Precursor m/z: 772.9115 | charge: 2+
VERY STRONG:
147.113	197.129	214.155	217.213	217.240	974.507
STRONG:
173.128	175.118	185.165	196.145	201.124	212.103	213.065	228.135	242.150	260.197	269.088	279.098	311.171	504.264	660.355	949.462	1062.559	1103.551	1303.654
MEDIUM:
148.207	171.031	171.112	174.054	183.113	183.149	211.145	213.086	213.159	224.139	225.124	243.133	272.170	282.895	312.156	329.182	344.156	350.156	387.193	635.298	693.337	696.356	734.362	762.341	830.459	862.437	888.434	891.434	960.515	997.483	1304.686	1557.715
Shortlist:
1) QLSLEGSGLGVEDLK: 99%
Modified residues: none | Chemical formula: C66H113N17O25 | Precursor mass error: -0.6 ppm | Intensity explained: 39% | Cleavages seen: 9 of 14 | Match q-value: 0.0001 | Protein match: Synergin gamma (SYNRG, Q9UMZ2) | Taxon: Homo sapiens | Precursor neutral mass: 1543.808 Da | Residues whose order the peaks leave open: Q1-L2, G6-S7, G8-L9, G10-V11, E12-D13
Labelled peaks: {"y1": 147.113, "a2": 214.155, "b2-H2O": 224.139, "b2-NH3": 225.124, "GLG internal": 228.135, "b2": 242.150, "y2": 260.197, "b3-H2O": 311.171, "b3-NH3": 312.156, "b3": 329.182, "y4": 504.264, "y6": 660.355, "y8": 830.459, "y10": 974.507, "y11": 1103.551, "y13": 1303.654}

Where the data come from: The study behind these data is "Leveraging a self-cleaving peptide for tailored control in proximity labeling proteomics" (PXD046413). The sample was sourced from Homo sapiens. Sample details: material: cells; extract: streptavidin pull-down of biotinylated proteins. The digestion used trypsin. Mass spectrometer: Q Exactive HF. These are deconvoluted peaks, so an ion of higher charge, the precursor included, can appear at its 1+ m/z.